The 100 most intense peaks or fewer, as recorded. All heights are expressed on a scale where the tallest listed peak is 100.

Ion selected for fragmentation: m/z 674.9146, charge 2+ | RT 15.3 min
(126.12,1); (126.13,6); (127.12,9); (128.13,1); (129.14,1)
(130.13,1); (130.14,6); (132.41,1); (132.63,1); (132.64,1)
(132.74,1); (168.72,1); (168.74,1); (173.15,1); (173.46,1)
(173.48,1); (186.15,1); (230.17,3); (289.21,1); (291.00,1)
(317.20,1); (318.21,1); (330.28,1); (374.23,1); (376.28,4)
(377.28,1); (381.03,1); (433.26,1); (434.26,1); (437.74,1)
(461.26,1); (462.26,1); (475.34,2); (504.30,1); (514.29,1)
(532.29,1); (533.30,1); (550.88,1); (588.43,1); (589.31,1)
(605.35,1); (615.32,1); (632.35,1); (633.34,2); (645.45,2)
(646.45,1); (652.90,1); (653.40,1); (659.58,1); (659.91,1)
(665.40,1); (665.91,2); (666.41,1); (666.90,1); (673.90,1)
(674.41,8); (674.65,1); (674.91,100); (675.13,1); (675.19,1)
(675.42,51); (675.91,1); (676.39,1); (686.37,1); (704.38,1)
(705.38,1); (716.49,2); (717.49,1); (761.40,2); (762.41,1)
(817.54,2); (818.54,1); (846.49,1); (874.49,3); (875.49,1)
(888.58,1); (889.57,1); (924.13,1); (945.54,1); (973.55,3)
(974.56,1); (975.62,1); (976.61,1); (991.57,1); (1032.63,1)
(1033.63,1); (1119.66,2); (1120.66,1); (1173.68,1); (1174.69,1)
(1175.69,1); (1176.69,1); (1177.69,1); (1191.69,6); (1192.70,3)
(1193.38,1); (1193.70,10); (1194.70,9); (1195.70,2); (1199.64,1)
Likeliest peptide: [TMT6plex]-SGSATAGLVK[TMT6plex] (high)
PTMs: a TMT 6/10/11-plex tag on the N-terminus and a TMT 6/10/11-plex tag on K10; Molecular formula: C53[13C]8H107N13[15N]2O18; Intensity explained: 80%; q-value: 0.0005; Neutral mass: 1347.815 Da
Fragment annotation: {"126.12": "reporter ion", "126.13": "reporter ion", "127.12": "reporter ion", "128.13": "reporter ion", "129.14": "reporter ion", "130.13": "reporter ion", "130.14": "reporter ion", "230.17": "tag ion", "289.21": "a1", "317.20": "b1", "374.23": "b2", "376.28": "y1", "377.28": "y1+i", "433.26": "a3", "461.26": "b3", "462.26": "b3+i", "475.34": "y2", "504.30": "a4", "514.29": "b4-H2O", "532.29": "b4", "533.30": "b4+i", "588.43": "y3", "605.35": "a5", "615.32": "b5-H2O", "633.34": "b5", "645.45": "y4", "646.45": "y4+i", "665.91": "parent-H2O^2", "666.41": "parent-H2O^2+i", "674.91": "parent^2", "675.42": "parent^2+i", "675.91": "parent^2+2i", "676.39": "a6", "686.37": "b6-H2O", "704.38": "b6", "705.38": "b6+i", "716.49": "y5", "717.49": "y5+i", "761.40": "b7", "762.41": "b7+i", "817.54": "y6", "818.54": "y6+i", "846.49": "a8", "874.49": "b8", "875.49": "b8+i", "888.58": "y7", "973.55": "b9", "974.56": "b9+i", "975.62": "y8", "1032.63": "y9", "1033.63": "y9+i"}

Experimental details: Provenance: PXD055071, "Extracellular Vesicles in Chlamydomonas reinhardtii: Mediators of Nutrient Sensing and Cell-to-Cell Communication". The sample material stems from Chlamydomonas reinhardtii. Sample conditions: material: extracellular vesicles from culture medium. Digestion was done with trypsin. Instrument: Orbitrap Fusion, HCD.